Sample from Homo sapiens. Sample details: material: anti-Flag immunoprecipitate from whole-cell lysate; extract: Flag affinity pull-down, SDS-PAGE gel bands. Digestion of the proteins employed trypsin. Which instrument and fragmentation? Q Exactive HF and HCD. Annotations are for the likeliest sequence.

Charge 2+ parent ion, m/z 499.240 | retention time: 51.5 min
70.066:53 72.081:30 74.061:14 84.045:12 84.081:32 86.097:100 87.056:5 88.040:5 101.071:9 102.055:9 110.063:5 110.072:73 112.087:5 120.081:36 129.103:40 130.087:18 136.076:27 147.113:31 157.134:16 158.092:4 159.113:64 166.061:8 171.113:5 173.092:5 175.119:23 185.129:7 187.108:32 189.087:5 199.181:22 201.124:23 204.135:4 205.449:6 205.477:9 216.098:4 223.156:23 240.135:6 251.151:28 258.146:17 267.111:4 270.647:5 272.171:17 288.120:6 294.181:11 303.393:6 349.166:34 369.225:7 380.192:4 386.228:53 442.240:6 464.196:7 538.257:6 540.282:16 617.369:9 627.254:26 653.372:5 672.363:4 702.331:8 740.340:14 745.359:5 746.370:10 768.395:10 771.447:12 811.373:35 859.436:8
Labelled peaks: imm V 72.08 | imm L/I 86.10 | imm D 88.04 | imm R-NH3 112.09 | imm Y 136.08 | y1-NH3 158.09 | a2 159.11 | y1 175.12 | b2 187.11 | b3-H2O 240.14 | b3 258.15 | y2 349.17 | y3 464.20 | y4 627.25 | y5 740.34 | y6 811.37
Candidates:
1. SVALYDC(pam)R - 90%
Modifications: propionamide on C7
Chemical formula: C42H68N12O14S
Cleavages seen: 6 of 7
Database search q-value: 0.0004
Taxon: Homo sapiens
Precursor neutral mass: 996.465 Da